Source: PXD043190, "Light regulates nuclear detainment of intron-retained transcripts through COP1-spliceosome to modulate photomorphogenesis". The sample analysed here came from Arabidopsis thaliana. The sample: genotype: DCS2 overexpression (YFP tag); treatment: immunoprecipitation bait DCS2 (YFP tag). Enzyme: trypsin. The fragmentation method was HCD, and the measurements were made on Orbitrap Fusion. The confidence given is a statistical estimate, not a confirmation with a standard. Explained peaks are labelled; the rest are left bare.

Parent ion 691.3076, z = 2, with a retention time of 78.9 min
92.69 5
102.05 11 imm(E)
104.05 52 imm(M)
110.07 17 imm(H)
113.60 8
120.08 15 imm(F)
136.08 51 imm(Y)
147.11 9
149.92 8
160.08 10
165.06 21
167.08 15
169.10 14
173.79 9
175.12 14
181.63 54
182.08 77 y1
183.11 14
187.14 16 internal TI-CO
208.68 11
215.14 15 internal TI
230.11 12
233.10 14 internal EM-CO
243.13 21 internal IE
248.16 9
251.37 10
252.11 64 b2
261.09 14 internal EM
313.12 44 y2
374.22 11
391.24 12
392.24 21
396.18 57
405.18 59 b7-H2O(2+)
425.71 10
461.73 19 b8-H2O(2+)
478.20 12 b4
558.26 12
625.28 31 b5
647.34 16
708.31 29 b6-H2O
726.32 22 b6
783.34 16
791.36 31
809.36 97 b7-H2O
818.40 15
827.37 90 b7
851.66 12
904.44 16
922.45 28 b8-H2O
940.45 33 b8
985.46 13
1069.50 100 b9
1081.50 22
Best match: HNPEFTTIEMY [confident, 99%]
PTMs: none | Molecular formula: C62H88N14O20S | Mass error: -1.0 ppm | Measured neutral mass: 1380.601 Da | Termini: one end was not made by the enzyme | Order not fixed by the main ion series: H1-N2, P3-E4